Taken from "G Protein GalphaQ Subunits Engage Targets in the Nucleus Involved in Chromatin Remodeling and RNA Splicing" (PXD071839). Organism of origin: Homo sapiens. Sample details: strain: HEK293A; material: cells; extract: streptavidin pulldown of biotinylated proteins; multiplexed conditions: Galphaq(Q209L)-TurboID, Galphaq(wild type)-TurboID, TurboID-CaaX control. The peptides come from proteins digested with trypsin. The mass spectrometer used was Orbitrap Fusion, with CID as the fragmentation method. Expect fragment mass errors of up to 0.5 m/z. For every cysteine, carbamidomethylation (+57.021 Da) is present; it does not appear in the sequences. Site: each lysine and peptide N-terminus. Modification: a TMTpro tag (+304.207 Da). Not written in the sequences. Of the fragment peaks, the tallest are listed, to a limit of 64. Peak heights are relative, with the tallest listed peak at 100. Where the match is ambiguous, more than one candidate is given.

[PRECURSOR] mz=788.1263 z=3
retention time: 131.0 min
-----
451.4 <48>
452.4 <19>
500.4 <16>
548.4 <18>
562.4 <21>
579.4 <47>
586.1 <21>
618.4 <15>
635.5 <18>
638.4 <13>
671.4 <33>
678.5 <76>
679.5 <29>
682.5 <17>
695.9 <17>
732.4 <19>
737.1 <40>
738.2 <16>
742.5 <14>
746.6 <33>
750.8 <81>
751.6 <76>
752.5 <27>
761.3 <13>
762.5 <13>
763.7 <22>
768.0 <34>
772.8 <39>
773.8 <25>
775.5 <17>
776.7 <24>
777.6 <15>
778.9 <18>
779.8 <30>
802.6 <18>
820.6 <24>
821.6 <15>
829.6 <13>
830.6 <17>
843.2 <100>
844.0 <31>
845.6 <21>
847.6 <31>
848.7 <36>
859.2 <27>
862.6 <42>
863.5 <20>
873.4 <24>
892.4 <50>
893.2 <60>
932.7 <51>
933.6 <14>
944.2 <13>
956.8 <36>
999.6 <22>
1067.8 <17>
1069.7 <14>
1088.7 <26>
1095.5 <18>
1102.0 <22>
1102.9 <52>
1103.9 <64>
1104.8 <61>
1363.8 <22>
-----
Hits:
  TVINIQDQFHAIVQK 0.99
Theoretical neutral mass: 2361.3666 Da; Share of listed intensity explained: 39%; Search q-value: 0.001; Protein: Ankyrin repeat domain-containing protein 26 (ANKRD26, Q9UPS8); Location: 1163-1177; Taxon: Homo sapiens; Precursor neutral mass: 2361.357 Da
Identified fragments:
ion	m/z
y1	451.4
y1 isotope	452.4
y6++	500.4
y2-NH3	562.4
y2	579.4
b3	618.4
y3	678.5
y3 isotope	679.5
b9++	682.5
b4	732.4
b10++	750.8
b12++	843.2
b5	845.6
y5	862.6
y5 isotope	863.5
y12++	873.4
b13++	892.4
b14++	956.8
y6	999.6
b7	1088.7
b9	1363.8